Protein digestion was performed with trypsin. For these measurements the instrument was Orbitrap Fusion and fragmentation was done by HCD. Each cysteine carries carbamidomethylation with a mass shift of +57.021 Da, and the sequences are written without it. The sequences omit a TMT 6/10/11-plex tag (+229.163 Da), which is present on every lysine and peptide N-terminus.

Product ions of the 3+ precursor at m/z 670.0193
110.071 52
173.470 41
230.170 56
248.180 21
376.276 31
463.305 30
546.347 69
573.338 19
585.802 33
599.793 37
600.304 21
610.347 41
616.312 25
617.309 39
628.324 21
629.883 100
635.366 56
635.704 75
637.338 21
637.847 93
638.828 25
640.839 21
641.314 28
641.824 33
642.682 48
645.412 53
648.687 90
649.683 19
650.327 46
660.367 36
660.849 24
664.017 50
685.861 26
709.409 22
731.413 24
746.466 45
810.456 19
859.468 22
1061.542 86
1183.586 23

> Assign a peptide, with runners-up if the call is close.
ETVTAQSDHTVM(ox)SK
Confidence: 99%

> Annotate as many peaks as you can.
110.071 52 immonium H
173.470 41 ?
230.170 56 whole tag
248.180 21 ?
376.276 31 y1
463.305 30 y2
546.347 69 y3-64
573.338 19 ?
585.802 33 ?
599.793 37 b9^2+
600.304 21 ?
610.347 41 y3
616.312 25 ?
617.309 39 ?
628.324 21 ?
629.883 100 ?
635.366 56 ?
635.704 75 ?
637.338 21 ?
637.847 93 ?
638.828 25 ?
640.839 21 ?
641.314 28 b10-18^2+
641.824 33 ?
642.682 48 ?
645.412 53 y4-64
648.687 90 parent-64^3+
649.683 19 ?
650.327 46 b10^2+
660.367 36 b4
660.849 24 ?
664.017 50 parent-18^3+
685.861 26 ?
709.409 22 y4
731.413 24 b5
746.466 45 ?
810.456 19 y5
859.468 22 b6
1061.542 86 b8
1183.586 23 ?